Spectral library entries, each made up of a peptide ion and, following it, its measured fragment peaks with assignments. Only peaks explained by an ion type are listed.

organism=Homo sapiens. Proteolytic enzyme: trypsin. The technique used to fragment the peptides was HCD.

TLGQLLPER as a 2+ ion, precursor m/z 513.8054
mass=143.119, height=5 [internal LG-CO];
mass=171.114, height=3 [internal LG];
mass=175.120, height=11 [y1];
mass=186.089, height=9 [internal GQ];
mass=187.146, height=90 [a2];
mass=199.182, height=7 [internal LL-CO];
mass=215.141, height=28 [b2];
mass=227.178, height=4 [internal LL];
mass=242.152, height=3 [internal QL];
mass=244.168, height=2 [a3];
mass=254.152, height=3 [b3-H2O];
mass=272.162, height=3 [b3];
mass=299.174, height=9 [internal LGQ];
mass=369.224, height=5 [y6-H2O++];
mass=382.212, height=2 [b4-H2O];
mass=384.191, height=8 [y3-NH3];
mass=400.226, height=4 [b4];
mass=401.218, height=34 [y3];
mass=496.294, height=6 [y4-H2O];
mass=627.387, height=34 [y5];
mass=738.424, height=2 [y6-NH3];
mass=755.448, height=11 [y6];
mass=795.441, height=8 [y7-NH3];
mass=812.469, height=100 [y7];
mass=925.554, height=2 [y8]
Chance of being right: 0.99

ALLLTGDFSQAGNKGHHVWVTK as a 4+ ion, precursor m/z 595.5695
mass=110.072, height=5 [immonium H];
mass=120.081, height=37 [immonium F];
mass=129.102, height=19 [y1-H2O];
mass=130.086, height=9 [y1-NH3];
mass=131.081, height=4 [internal TG-CO];
mass=147.113, height=11 [y1];
mass=157.133, height=100 [a2];
mass=159.076, height=7 [internal TG];
mass=172.072, height=3 [internal GN];
mass=185.128, height=66 [b2];
mass=187.144, height=9 [internal LT-CO];
mass=197.128, height=3 [internal LT-H2O];
mass=199.180, height=43 [internal LL-CO];
mass=207.113, height=3 [internal FS-CO];
mass=215.139, height=17 [internal LT];
mass=216.098, height=4 [internal SQ];
mass=227.175, height=15 [internal LL];
mass=230.150, height=7 [y2-H2O];
mass=235.107, height=8 [internal FS];
mass=248.160, height=20 [y2];
mass=256.093, height=3 [internal TGD-H2O];
mass=274.103, height=20 [internal TGD];
mass=298.212, height=26 [b3];
mass=347.229, height=9 [y3];
mass=533.308, height=21 [y4];
mass=632.377, height=7 [y5];
mass=667.356, height=3 [y12++];
mass=769.436, height=9 [y6];
mass=906.491, height=3 [y7];
mass=934.455, height=2 [y17++];
mass=963.517, height=7 [y8];
mass=984.986, height=3 [y18++]
Chance of being right: 0.99

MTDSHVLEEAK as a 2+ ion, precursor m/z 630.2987
mass=110.072, height=23 [immonium H];
mass=129.102, height=56 [y1-H2O];
mass=130.086, height=35 [y1-NH3];
mass=147.113, height=43 [y1];
mass=200.139, height=21 [y2-H2O];
mass=201.122, height=6 [y2-NH3];
mass=205.100, height=27 [a2];
mass=218.149, height=100 [y2];
mass=225.099, height=10 [internal SH];
mass=233.095, height=17 [b2];
mass=237.134, height=8 [internal HV];
mass=243.133, height=7 [internal LE];
mass=306.158, height=7 [internal SHV-H2O];
mass=324.166, height=11 [internal SHV];
mass=329.182, height=34 [y3-H2O];
mass=340.123, height=7 [internal DSH];
mass=342.200, height=9 [internal VLE];
mass=347.190, height=27 [y3];
mass=348.123, height=6 [b3];
mass=413.228, height=21 [y7++];
mass=443.213, height=6 [internal LEEA];
mass=456.745, height=20 [y8++];
mass=458.227, height=7 [y4-H2O];
mass=476.236, height=23 [y4];
mass=514.261, height=6 [y9++];
mass=544.217, height=6 [a5];
mass=554.201, height=20 [b5-H2O];
mass=555.775, height=7 [y10-H2O++];
mass=564.778, height=37 [y10++];
mass=572.213, height=26 [b5];
mass=589.317, height=63 [y5];
mass=621.299, height=9 [precursor-H2O++];
mass=621.792, height=20 [precursor-NH3++];
mass=643.289, height=8 [a6];
mass=653.262, height=15 [b6-H2O];
mass=671.280, height=37 [b6];
mass=688.387, height=70 [y6];
mass=784.362, height=18 [b7];
mass=825.456, height=31 [y7];
mass=912.486, height=31 [y8];
mass=913.418, height=8 [b8];
mass=1027.498, height=50 [y9];
mass=1042.448, height=25 [b9];
mass=1113.484, height=7 [b10];
mass=1128.553, height=24 [y10]
Chance of being right: 0.99

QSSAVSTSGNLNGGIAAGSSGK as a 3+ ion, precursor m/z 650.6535
mass=129.102, height=12 [y1-H2O];
mass=147.113, height=6 [y1];
mass=172.071, height=8 [internal GN];
mass=186.124, height=5 [y2-H2O];
mass=198.087, height=5 [b2-H2O];
mass=204.134, height=11 [y2];
mass=216.098, height=8 [b2];
mass=228.134, height=8 [internal NL];
mass=229.093, height=7 [internal NGG];
mass=259.103, height=9 [internal SGN];
mass=285.119, height=5 [b3-H2O];
mass=286.102, height=5 [b3-NH3];
mass=291.166, height=17 [y3];
mass=345.176, height=7 [internal SSAV];
mass=356.155, height=15 [b4-H2O];
mass=357.137, height=28 [b4-NH3];
mass=360.151, height=4 [internal TSGN];
mass=374.166, height=7 [b4];
mass=378.199, height=9 [y4];
mass=435.219, height=40 [y5];
mass=455.225, height=19 [b5-H2O];
mass=456.208, height=12 [b5-NH3];
mass=473.237, height=12 [b5];
mass=506.256, height=48 [y6];
mass=542.256, height=9 [b6-H2O];
mass=559.283, height=6 [y7-H2O];
mass=560.268, height=12 [b6];
mass=577.293, height=100 [y7];
mass=690.379, height=16 [y8];
mass=747.398, height=20 [y9];
mass=804.419, height=39 [y10];
mass=918.461, height=35 [y11];
mass=1243.560, height=5 [b14-NH3]
Chance of being right: 0.99

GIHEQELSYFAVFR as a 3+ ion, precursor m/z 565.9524
mass=110.072, height=13 [immonium H];
mass=120.081, height=60 [immonium F];
mass=136.076, height=60 [immonium Y];
mass=143.118, height=6 [a2];
mass=158.092, height=5 [y1-NH3];
mass=175.119, height=31 [y1];
mass=201.123, height=4 [internal LS];
mass=219.112, height=5 [b4++];
mass=283.142, height=13 [b5++];
mass=290.159, height=5 [b3-H2O];
mass=305.160, height=15 [y2-NH3];
mass=308.171, height=4 [b3];
mass=311.139, height=3 [internal YF];
mass=320.185, height=4 [y5++];
mass=322.187, height=20 [y2];
mass=421.255, height=48 [y3];
mass=437.214, height=5 [b4];
mass=492.293, height=100 [y4];
mass=639.361, height=80 [y5];
mass=694.315, height=24 [b6];
mass=802.424, height=20 [y6];
mass=876.416, height=15 [b8-H2O];
mass=889.456, height=20 [y7];
mass=894.433, height=5 [b8];
mass=1039.482, height=9 [b9-H2O];
mass=1057.487, height=5 [b9]
Chance of being right: 0.99